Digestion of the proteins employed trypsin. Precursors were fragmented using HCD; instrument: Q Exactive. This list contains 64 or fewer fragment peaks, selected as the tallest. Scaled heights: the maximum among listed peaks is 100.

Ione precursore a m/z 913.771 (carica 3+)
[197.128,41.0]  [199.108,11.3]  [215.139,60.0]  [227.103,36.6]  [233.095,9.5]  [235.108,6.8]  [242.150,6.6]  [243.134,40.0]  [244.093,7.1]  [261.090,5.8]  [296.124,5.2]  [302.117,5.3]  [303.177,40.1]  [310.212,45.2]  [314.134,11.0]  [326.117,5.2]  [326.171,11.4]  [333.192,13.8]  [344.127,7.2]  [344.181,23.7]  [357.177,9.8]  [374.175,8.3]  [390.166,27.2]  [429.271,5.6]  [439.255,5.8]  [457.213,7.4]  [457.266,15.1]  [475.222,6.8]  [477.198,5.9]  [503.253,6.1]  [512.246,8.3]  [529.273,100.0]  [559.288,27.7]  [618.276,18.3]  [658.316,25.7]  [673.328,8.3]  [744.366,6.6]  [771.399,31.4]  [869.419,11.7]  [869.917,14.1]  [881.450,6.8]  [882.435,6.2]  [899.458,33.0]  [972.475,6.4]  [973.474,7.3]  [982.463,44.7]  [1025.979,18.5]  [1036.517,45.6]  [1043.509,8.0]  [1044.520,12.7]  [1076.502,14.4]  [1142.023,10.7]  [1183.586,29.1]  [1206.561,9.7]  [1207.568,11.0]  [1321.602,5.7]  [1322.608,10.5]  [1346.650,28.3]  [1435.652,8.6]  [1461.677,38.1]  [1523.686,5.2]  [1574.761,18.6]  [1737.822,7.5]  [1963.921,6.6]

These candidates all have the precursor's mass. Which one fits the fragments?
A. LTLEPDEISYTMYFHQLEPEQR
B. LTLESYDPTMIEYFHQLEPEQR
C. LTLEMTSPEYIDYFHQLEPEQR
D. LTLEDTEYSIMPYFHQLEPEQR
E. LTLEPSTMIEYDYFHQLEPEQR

The peptide is LTLEMTSPEYIDYFHQLEPEQR (C).

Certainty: 99%
Peak assignments:
y(4): 529.27
b(2): 215.14
y(8): 1036.52
b(3)-H2O: 310.21
y(15)(2+): 982.46
b(2)-H2O: 197.13
y(2): 303.18
internal LE: 243.13
y(11): 1461.68
internal PE: 227.10
y(7): 899.46
y(6): 771.40
y(9): 1183.59
y(10): 1346.65
internal PEY: 390.17
y(5): 658.32
internal TLE: 344.18
y(12): 1574.76
y(16)(2+): 1025.98
internal PEYID: 618.28
b(4): 457.27
y(17)(2+): 1076.50
y(13)(2+) iso1: 869.92
y(13)(2+): 869.42
internal TLE-H2O: 326.17
internal PE-CO: 199.11
internal SPE: 314.13
y(18)(2+): 1142.02
internal MT: 233.10
internal LEM: 374.18
y(4)-NH3: 512.25
y(13): 1737.82
y(7)-H2O: 881.45
internal TLEM: 475.22
y(15): 1963.92
y(7)-NH3: 882.44
internal PEYI: 503.25
internal SPEY: 477.20
b(4)-H2O: 439.26
internal EM: 261.09
a(4): 429.27
internal SPE-H2O: 296.12
Probably mixed in: LGADFDYADLANPEWK [z=2] - b(3) 242.15, y(2) 333.19, b(4) 357.18, y(4) 559.29, y(5) 673.33, y(6) 744.37, y(8) 972.48, y(9) 1043.51, y(11) 1321.60